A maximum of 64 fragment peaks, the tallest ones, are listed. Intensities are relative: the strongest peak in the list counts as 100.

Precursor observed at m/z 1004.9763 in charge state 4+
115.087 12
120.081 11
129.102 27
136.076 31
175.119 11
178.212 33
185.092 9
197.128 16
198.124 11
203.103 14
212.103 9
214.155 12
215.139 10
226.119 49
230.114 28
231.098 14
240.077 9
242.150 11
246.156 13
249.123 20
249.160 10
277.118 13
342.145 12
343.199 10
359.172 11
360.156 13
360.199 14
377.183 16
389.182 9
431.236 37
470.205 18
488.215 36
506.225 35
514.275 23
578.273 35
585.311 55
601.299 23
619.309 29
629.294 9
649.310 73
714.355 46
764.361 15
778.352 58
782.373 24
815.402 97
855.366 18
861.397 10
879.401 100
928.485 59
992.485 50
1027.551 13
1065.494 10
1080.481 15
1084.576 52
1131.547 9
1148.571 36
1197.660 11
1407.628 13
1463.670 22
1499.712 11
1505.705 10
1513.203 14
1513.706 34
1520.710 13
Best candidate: unknown

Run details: The origin of the sample is Borreliella burgdorferi. The sample: run type: fraction series; strain: B31-5A4; extract: total proteome, high pH reversed-phase fractionation; fraction: fraction 8.